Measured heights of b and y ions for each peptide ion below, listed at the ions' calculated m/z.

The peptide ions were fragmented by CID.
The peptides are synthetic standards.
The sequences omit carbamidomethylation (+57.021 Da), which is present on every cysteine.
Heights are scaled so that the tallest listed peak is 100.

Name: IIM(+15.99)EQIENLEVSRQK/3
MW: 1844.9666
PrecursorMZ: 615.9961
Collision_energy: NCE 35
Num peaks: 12
227.175 4 b2
374.211 3 b3
487.275 1 y8++
503.253 2 b4
518.305 1 y4
551.796 4 y9++
608.338 6 y10++
672.367 5 y11++
736.889 24 y12++
746.416 1 y6
810.406 100 y13++
866.949 8 y14++

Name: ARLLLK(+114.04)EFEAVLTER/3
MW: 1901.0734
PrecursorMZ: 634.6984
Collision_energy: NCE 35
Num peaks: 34
227.660 1 b4++
228.146 4 b2
259.650 2 y4++
304.162 9 y2
309.184 1 y5++
341.230 4 b3
405.209 65 y3
409.224 2 y7++
454.314 33 b4
469.793 17 b7++
482.759 6 y8++
518.293 100 y4
543.327 31 b8++
547.280 4 y9++
567.398 91 b5
607.848 61 b9++
617.362 70 y5
643.367 23 b10++
668.349 23 y10++
688.399 94 y6
692.901 59 b11++
724.891 6 y11++
749.443 58 b12++
781.433 3 y12++
799.967 13 b13++
809.536 17 b6
817.441 60 y7
837.975 6 y13++
864.488 6 b14++
938.578 16 b7
964.510 27 y8
1085.647 4 b8
1093.552 10 y9
1214.689 1 b9

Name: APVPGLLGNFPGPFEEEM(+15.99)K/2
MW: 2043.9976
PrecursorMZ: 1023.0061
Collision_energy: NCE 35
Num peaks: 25
535.324 4 b6
552.233 3 y4
648.408 4 b7
681.276 2 y5
699.306 4 y12++
705.429 1 b8
819.472 3 b9
889.427 100 y16++
925.397 3 y7
938.961 4 y17++
966.541 13 b10
982.419 5 y8
987.487 1 y18++
1079.471 33 y9
1120.615 1 b12
1226.540 8 y10
1340.583 3 y11
1364.736 1 b14
1397.604 14 y12
1493.779 2 b15
1510.688 5 y13
1622.821 1 b16
1623.772 2 y14
1751.864 2 b17
1777.847 4 y16

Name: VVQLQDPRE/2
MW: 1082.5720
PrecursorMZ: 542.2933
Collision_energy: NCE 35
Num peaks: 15
199.144 9 b2
304.162 2 y2
327.203 30 b3
401.214 100 y3
440.287 23 b4
443.225 53 y7++
468.767 21 b8++
492.759 5 y8++
516.241 35 y4
568.345 20 b5
644.300 35 y5
683.372 48 b6
757.384 32 y6
885.442 21 y7
936.526 3 b8

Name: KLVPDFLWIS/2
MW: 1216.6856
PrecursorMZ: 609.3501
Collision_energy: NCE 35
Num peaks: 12
219.134 3 y2
341.255 21 b3
405.213 4 y3
500.287 17 b8++
518.297 2 y4
553.334 2 b5
556.829 100 b9++
700.403 4 b6
813.487 11 b7
877.445 28 y7
999.566 31 b8
1112.650 2 b9

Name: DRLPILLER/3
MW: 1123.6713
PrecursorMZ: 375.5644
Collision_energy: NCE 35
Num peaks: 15
175.119 2 y1
209.126 22 y3++
241.640 25 b4++
265.668 65 y4++
298.182 21 b5++
304.162 35 y2
354.724 84 b6++
385.219 14 b3
411.266 38 b7++
417.246 100 y3
475.787 3 b8++
482.272 6 b4
530.330 67 y4
595.356 67 b5
708.440 16 b6

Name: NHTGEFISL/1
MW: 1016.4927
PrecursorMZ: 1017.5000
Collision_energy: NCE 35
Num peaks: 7
353.157 5 b3
539.221 7 b5
686.289 28 b6
766.398 11 y7
799.373 100 b7
886.405 61 b8
903.457 9 y8

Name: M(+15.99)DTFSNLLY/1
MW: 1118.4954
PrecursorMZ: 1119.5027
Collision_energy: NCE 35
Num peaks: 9
364.117 2 b3
511.186 2 b4
598.218 3 b5
609.324 3 y5
712.261 6 b6
756.393 9 y6
825.345 62 b7
857.440 20 y7
938.429 100 b8

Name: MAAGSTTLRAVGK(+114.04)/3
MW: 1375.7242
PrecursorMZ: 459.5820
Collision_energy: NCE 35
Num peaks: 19
203.085 12 b2
261.156 6 y1
274.122 4 b3
318.177 16 y2
417.246 2 y3
429.761 1 y7++
445.232 2 b9++
480.285 1 y8++
480.750 5 b10++
488.283 2 y4
523.801 3 y9++
530.284 10 b11++
552.312 18 y10++
558.795 1 b12++
587.831 100 y11++
623.349 31 y12++
644.384 2 y5
757.468 1 y6
858.516 3 y7

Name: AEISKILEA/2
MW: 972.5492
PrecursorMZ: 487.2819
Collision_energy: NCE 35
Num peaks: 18
201.087 73 b2
219.098 12 y2
314.171 16 b3
330.700 1 y6++
332.182 6 y3
378.237 3 b7++
387.242 19 y7++
401.203 10 b4
442.758 61 b8++
445.266 9 y4
451.763 4 y8++
529.298 8 b5
573.361 11 y5
642.382 12 b6
660.393 55 y6
755.466 48 b7
773.477 100 y7
884.509 17 b8

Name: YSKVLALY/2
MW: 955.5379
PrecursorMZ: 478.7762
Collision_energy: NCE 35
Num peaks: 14
182.081 46 y1
251.103 7 b2
295.165 18 y2
296.179 2 b5++
366.202 10 y3
379.198 5 b3
388.239 16 b7++
397.245 2 y7++
578.355 2 y5
591.350 19 b5
662.387 27 b6
706.450 15 y6
775.471 100 b7
793.482 5 y7